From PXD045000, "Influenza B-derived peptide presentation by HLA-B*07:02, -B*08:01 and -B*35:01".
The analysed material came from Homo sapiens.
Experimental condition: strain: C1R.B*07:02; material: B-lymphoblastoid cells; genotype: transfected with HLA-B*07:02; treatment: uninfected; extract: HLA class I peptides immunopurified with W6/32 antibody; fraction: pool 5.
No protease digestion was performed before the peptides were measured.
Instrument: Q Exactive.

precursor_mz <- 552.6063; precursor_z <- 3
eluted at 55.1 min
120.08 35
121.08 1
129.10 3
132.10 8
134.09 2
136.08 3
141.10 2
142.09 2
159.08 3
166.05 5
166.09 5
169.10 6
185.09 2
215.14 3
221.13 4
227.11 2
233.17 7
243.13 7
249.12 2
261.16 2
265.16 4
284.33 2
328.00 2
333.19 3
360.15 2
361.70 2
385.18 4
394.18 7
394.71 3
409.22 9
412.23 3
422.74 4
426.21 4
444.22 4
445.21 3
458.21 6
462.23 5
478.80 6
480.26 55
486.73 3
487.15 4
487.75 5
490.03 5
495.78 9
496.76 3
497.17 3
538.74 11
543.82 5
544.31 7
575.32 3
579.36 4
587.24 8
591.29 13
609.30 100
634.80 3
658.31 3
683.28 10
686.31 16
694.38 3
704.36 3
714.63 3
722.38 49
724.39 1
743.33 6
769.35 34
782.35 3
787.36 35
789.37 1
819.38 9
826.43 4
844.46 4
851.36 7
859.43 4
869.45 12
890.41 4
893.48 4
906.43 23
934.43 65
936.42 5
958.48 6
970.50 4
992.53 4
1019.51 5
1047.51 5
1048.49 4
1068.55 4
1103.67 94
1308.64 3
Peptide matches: {"DADREVTFLEASRF": 0.99}
Modifications: none; Error: +1.2 ppm; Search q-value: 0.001; Taxon: Homo sapiens
Interpreted peaks: 166.09 (y1), 409.22 (y3), 480.26 (y4), 609.30 (y5), 722.38 (y6), 361.70 (y6^2), 869.45 (y7), 970.50 (y8), 458.21 (b4), 587.24 (b5), 686.31 (b6), 787.36 (b7), 394.18 (b7^2), 934.43 (b8), 1047.51 (b9), 591.29 (y5-H2O), 704.36 (y6-H2O), 769.35 (b7-H2O), 385.18 (b7-H2O^2), 159.08 (a2), 658.31 (a6), 906.43 (a8), 1019.51 (a9), 215.14 (int. LE-CO), 221.13 (int. TF-CO), 233.17 (int. FL-CO), 243.13 (int. LE), 249.12 (int. TF), 261.16 (int. FL), 444.22 (int. EASR)